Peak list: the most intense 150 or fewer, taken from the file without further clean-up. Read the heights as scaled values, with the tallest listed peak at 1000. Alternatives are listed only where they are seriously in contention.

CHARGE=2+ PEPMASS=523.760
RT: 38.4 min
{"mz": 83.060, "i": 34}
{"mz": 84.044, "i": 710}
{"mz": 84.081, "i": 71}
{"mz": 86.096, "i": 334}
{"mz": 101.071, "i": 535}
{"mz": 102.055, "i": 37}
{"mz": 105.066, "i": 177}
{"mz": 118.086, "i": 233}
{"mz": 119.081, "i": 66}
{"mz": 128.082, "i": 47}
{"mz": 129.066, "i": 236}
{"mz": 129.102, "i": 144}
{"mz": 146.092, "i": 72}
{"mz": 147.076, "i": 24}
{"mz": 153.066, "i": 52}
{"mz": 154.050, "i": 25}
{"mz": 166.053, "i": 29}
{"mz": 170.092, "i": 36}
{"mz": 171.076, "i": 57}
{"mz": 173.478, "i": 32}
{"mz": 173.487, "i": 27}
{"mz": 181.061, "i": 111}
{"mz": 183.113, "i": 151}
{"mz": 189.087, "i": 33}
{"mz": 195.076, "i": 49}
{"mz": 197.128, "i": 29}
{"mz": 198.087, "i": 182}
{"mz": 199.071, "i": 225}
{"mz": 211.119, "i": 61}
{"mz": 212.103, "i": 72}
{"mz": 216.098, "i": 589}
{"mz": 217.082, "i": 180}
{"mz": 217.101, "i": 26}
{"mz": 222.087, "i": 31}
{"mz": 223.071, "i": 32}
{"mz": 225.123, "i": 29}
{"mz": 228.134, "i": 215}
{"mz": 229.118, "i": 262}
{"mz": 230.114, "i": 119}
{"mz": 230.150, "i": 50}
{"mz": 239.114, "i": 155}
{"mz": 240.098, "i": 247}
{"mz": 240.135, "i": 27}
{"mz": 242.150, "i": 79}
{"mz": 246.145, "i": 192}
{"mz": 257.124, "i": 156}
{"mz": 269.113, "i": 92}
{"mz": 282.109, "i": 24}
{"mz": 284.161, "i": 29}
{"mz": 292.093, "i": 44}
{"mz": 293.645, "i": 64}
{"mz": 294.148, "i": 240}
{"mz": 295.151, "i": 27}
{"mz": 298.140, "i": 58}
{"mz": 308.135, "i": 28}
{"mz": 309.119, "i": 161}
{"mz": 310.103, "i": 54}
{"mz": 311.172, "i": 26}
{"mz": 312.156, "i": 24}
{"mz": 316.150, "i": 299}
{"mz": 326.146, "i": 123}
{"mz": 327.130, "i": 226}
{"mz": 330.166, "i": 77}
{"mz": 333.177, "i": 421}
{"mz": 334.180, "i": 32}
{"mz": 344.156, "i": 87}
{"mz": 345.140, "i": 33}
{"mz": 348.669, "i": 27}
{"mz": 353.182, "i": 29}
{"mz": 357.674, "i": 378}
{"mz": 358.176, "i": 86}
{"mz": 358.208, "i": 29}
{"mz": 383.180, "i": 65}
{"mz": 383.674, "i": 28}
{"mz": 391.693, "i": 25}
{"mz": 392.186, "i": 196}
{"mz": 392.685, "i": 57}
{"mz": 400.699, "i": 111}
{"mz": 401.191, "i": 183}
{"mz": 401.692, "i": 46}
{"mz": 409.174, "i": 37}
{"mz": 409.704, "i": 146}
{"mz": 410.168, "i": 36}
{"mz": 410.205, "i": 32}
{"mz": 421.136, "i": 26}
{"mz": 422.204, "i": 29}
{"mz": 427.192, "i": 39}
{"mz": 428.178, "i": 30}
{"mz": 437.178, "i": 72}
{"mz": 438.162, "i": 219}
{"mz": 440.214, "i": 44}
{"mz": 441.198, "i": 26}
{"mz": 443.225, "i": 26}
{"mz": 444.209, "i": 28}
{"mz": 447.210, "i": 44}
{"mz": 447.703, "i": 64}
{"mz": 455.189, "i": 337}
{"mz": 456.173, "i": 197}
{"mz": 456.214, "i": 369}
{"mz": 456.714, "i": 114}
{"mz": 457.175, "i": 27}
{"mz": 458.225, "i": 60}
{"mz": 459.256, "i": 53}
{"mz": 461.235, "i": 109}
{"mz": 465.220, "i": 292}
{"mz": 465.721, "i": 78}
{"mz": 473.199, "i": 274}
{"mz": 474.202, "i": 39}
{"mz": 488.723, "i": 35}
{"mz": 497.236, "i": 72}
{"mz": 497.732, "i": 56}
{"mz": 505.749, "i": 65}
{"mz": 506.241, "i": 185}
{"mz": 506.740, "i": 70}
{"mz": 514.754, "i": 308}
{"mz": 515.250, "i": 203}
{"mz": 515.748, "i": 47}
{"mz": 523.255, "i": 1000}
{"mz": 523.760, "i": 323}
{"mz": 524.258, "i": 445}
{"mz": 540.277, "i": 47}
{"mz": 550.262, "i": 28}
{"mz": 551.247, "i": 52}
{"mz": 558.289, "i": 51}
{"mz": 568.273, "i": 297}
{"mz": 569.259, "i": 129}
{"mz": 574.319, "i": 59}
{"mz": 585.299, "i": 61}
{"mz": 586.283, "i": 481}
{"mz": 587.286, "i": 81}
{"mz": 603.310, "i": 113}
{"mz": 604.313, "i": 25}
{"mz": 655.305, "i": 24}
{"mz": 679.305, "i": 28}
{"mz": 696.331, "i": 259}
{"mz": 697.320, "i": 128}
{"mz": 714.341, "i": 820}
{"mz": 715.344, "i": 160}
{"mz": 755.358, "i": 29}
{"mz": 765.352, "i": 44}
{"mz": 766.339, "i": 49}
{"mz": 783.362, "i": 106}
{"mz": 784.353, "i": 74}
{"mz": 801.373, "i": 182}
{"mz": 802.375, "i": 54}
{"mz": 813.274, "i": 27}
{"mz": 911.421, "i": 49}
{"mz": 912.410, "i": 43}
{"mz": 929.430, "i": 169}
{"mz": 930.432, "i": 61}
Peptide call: QQSELQSQV
Reliability: 0.99
Monoisotopic mass: 1045.5040 Da; Intensity explained: 56%; Organism: Homo sapiens; Measured neutral mass: 1045.505 Da; Order taken from the database: none
Fragment ions: [(714.341, "b6"), (84.044, "immonium E-H2O"), (216.098, "QS internal"), (101.071, "a1"), (586.283, "b5"), (333.177, "y3"), (455.189, "b4-H2O"), (86.096, "immonium L/I"), (523.760, "precursor++"), (514.754, "precursor-H2O++"), (316.150, "y3-NH3"), (568.273, "b5-H2O"), (473.199, "b4"), (229.118, "y2-NH3"), (696.331, "b6-H2O"), (240.098, "b2-NH3"), (118.086, "y1"), (327.130, "b3-NH3"), (199.071, "SE-H2O internal"), (228.134, "y2-H2O"), (456.173, "b4-NH3"), (246.145, "y2"), (801.373, "b7"), (198.087, "QS-H2O internal"), (217.082, "SE internal"), (929.430, "b8"), (715.344, "b6 13C"), (257.124, "b2"), (239.114, "b2-H2O"), (569.259, "b5-NH3"), (697.320, "b6-NH3"), (326.146, "b3-H2O"), (461.235, "y4"), (783.362, "b7-H2O"), (344.156, "b3"), (587.286, "b5 13C"), (242.150, "LQ internal"), (330.166, "SEL internal"), (784.353, "b7-NH3"), (930.432, "b8 13C"), (458.225, "QSEL internal"), (574.319, "y5"), (802.375, "b7 13C"), (558.289, "a5"), (911.421, "b8-H2O"), (912.410, "b8-NH3"), (474.202, "b4 13C"), (102.055, "immonium E"), (189.087, "SE-CO internal"), (345.140, "QSE internal"), (334.180, "y3 13C"), (444.209, "y4-NH3"), (457.175, "b4-NH3 13C"), (443.225, "y4-H2O"), (217.101, "QS internal 13C"), (312.156, "SEL-H2O internal")]

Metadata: The sample material stems from Homo sapiens. The sample: run type: fraction series; strain: SK-N-MC expressing HLA-A*02:01; material: cells; health: Ewing sarcoma; treatment: interferon gamma; dose: 100 IU/mL; time: 24 h; extract: HLA class I peptides (bb7.2 immunoprecipitation); fraction: 10. The peptides went into the measurement without being digested by a protease. Spectra were recorded on Orbitrap Fusion using HCD fragmentation.